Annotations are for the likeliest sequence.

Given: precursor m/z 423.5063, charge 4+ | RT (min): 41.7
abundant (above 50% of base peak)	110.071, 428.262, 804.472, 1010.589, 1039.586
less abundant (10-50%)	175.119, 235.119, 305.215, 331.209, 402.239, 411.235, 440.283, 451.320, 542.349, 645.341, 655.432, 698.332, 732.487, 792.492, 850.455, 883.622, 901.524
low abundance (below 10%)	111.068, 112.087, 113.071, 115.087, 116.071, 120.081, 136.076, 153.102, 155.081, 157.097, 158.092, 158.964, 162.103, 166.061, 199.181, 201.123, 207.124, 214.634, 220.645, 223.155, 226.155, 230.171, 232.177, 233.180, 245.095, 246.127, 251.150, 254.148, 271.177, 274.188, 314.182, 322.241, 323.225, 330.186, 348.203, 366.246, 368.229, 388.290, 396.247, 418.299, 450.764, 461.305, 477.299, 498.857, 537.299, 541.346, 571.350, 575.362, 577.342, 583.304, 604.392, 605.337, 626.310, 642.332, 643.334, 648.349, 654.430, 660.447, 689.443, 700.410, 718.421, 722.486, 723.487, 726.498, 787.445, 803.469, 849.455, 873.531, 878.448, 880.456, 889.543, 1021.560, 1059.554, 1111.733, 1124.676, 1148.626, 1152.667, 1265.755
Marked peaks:
175.119: y1 +R
274.188: y2 +V
331.209: y3 +G
428.262: y4 +P
214.634: y4++
541.346: y5 +L
271.177: y5++
654.430: y6 +L
396.247: y7++ +H
418.299: b1 +(tmtpro)-I
803.469: b4 +NRD
402.239: b4++
450.764: b5++ +P
158.092: y1-NH3
314.182: y3-NH3
411.235: y4-NH3
700.410: b10-H2O++
660.447: a3
254.148: int PGV
348.203: int PHL
110.071: imm(H)
112.087: imm(R-NH3)
305.215: tag ion
Putative IDs: {"(tmtpro)-INRDPHLLPGVR": "99%"}
PTMs: a TMTpro tag on the N-terminus | Share of listed intensity explained: 29% | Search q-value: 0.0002 | Protein's organism: Rattus norvegicus | Measured neutral mass: 1689.996 Da | Order taken from the database: N2-D4

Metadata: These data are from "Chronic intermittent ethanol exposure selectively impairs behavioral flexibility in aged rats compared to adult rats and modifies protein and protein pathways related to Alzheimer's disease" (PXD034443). The sample was prepared from Rattus norvegicus. Recorded for this sample: material: hippocampus; time: aged (70 weeks old at start); tmt mix: ethanol gavage and water gavage rats; fraction: 7. Proteolysis was carried out with trypsin. Spectra from Q Exactive HF.